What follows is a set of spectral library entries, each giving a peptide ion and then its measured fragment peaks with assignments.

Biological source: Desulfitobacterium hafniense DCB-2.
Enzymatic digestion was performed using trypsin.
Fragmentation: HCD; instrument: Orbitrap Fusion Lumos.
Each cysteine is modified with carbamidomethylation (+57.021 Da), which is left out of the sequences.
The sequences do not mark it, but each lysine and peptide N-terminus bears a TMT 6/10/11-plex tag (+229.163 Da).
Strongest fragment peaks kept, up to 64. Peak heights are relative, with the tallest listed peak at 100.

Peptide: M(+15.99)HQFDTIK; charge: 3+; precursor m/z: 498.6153
101.071	23	imm(Q)
110.072	37	imm(H)
120.081	21	imm(F)
136.076	5	?
178.255	10	?
187.145	7	?
198.632	8	?
211.640	27	?
225.638	9	?
230.130	5	?
230.171	44	tag ion
231.114	13	?
234.151	25	?
243.640	23	?
247.198	4	?
248.141	4	?
257.637	8	b2^2
259.109	5	?
266.151	36	?
275.670	5	?
276.156	4	?
285.214	6	?
289.668	31	?
307.670	8	?
313.186	4	?
313.209	22	?
321.667	23	b3^2
327.184	5	?
327.685	6	?
340.691	19	?
349.206	4	?
358.231	7	?
363.202	4	?
372.691	4	?
376.278	100	y1
377.208	19	b1
381.204	4	?
401.273	6	?
412.203	10	?
420.717	13	?
422.274	19	?
424.254	4	?
429.268	6	?
433.299	7	?
450.269	49	b2-CH4SO
452.715	9	b5^2
471.939	5	?
486.272	11	a2
489.363	43	y2
504.337	5	?
505.321	7	?
507.279	4	?
514.268	51	b2
516.301	13	?
550.333	4	?
578.328	12	b3-CH4SO
590.411	48	y3
642.327	6	b3
653.361	4	?
687.428	8	y4-H2O
705.438	39	y4
834.498	4	y5-H2O
840.424	5	b5-CH4SO
852.508	19	y5
Estimated probability: 0.99

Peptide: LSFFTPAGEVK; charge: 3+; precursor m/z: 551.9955
102.056	2	imm(E)
120.082	40	imm(F)
141.067	2	?
141.103	32	int. PA-CO
159.078	3	int. GE-CO
169.099	25	int. PA
171.114	2	int. TP-CO
176.161	2	?
183.114	4	?
186.093	3	?
187.073	5	int. GE
188.161	2	?
199.109	2	int. TP
226.120	19	int. PAG
230.172	35	tag ion
231.115	3	int. FT-H2O
249.125	2	int. FT
258.111	4	int. AGE
270.147	2	int. TPA
315.262	10	a1
327.169	8	int. TPAG
343.257	21	b1
355.164	14	int. PAGE
359.253	2	y1-NH3
375.276	2	?
376.279	84	y1
390.240	4	?
402.295	5	a2
404.238	4	?
412.280	5	b2-H2O
413.243	5	?
415.256	12	y6^2
430.290	48	b2
438.767	10	?
452.764	2	?
453.266	2	?
454.233	2	int. PAGEV
474.346	2	?
475.349	67	y2
531.354	3	?
547.349	2	?
549.365	28	a3
559.349	12	b3-H2O
577.360	100	b3
586.382	4	y3-H2O
594.387	2	?
604.392	18	y3
643.403	5	y4-H2O
660.411	2	?
661.414	92	y4
696.434	28	a4
714.441	3	y5-H2O
724.429	77	b4
732.451	56	y5
742.437	3	?
781.451	20	?
797.483	16	a5
807.467	26	b5-H2O
811.494	2	y6-H2O
825.478	45	b5
829.505	31	y6
993.569	2	b7
994.572	2	b7+i
1050.590	2	b8
Estimated probability: 0.99

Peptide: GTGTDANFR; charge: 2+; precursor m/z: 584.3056
110.072	15	?
112.088	7	imm(R-NH3)
116.071	17	?
120.081	32	imm(F)
136.076	9	?
142.087	8	?
146.082	7	?
158.093	25	y1-NH3
173.151	9	?
175.120	54	y1
178.248	13	?
178.255	58	?
186.154	16	?
190.099	14	?
214.120	7	?
226.120	16	?
230.171	100	tag ion
230.178	10	?
246.183	7	?
273.213	7	?
287.193	12	b1
288.136	7	?
305.163	17	y2-NH3
315.261	15	?
322.190	16	y2
343.257	12	?
360.210	7	?
360.247	7	a2
376.279	22	?
388.241	9	b2
413.291	6	?
414.294	44	?
436.234	9	y3
445.263	9	b3
485.367	14	?
490.244	6	y4-NH3
507.271	84	y4
513.363	62	?
528.301	7	b4-H2O
541.351	10	?
543.325	7	?
546.312	17	b4
552.330	48	?
556.295	7	?
556.402	9	?
661.340	86	b5
732.377	28	b6
801.399	7	?
818.423	10	a7
846.423	29	b7
872.615	7	?
881.419	8	y8
885.018	7	?
927.517	8	?
938.434	12	?
947.268	7	?
968.457	8	?
991.557	6	?
993.486	11	b8
995.463	21	?
1009.476	24	?
1012.485	70	?
1077.354	7	?
1091.536	8	?
Estimated probability: 0.99

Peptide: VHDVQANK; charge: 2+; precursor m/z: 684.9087
110.072	14	imm(H)
155.127	3	?
156.124	3	?
158.137	3	?
159.134	2	?
173.150	4	?
176.161	7	?
176.167	3	?
178.251	16	?
178.257	3	?
181.109	3	?
186.154	3	?
188.161	7	?
230.171	100	tag ion
230.178	7	?
253.094	20	int. HD
301.245	35	a1
329.241	36	b1
334.153	6	?
352.164	8	int. HDV
376.278	16	y1
438.306	8	a2
466.300	16	b2
473.295	2	y2-NH3
480.223	7	int. HDVQ
490.322	20	y2
509.343	3	?
520.792	8	y7^2
551.260	4	?
561.360	28	y3
581.328	65	b3
652.402	5	a4
665.304	4	?
672.392	11	y4-NH3
675.902	4	prec-H2O^2
676.395	7	prec-NH3^2
680.397	16	b4
689.418	23	y4
697.424	4	?
753.452	2	?
771.460	2	y5-NH3
780.461	3	a5
788.487	37	y5
808.456	21	b5
851.499	3	a6
879.494	9	b6
882.447	2	?
883.445	3	?
886.492	3	y6-NH3
903.515	26	y6
914.481	2	?
993.538	9	b7
994.523	6	?
1011.547	10	?
1023.547	4	y7-NH3
1040.574	40	y7
1139.644	11	?
1193.658	6	?
1194.655	8	?
1196.666	5	?
1210.682	28	?
1211.679	37	?
1213.688	16	?
1214.686	22	?
Estimated probability: 0.99

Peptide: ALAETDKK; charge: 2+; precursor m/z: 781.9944
155.127	6	?
156.124	5	?
158.130	3	?
158.137	4	?
159.134	4	?
173.150	6	?
176.160	7	?
178.250	4	?
178.256	3	?
186.154	7	?
188.160	10	?
230.171	100	tag ion
230.178	6	?
273.214	21	a1
301.209	42	b1
313.245	3	?
367.273	17	?
376.278	21	y1
386.299	10	a2
414.294	31	b2
457.336	3	a3
485.331	18	b3
575.413	8	?
576.411	8	?
578.421	6	?
579.418	7	?
586.380	5	a4
603.364	6	?
614.375	16	b4
631.894	3	y7^2
702.933	3	?
703.431	5	?
715.423	6	b5
733.538	47	y2
759.981	3	?
772.988	4	prec-H2O^2
791.489	3	?
792.487	3	?
794.497	3	?
830.450	32	b6
848.565	9	y3
949.613	16	y4
992.568	4	?
1030.582	3	?
1033.596	3	?
1078.657	12	y5
1105.655	4	?
1149.694	23	y6
1175.689	3	?
1187.710	7	b7
1205.720	9	?
1246.728	5	?
1248.725	5	?
1252.745	4	?
1254.739	5	?
1262.778	15	y7
1333.816	18	?
1386.844	4	?
1387.836	8	?
1390.842	9	?
1404.857	45	?
1405.853	59	?
1407.861	38	?
1408.860	46	?
Estimated probability: 0.99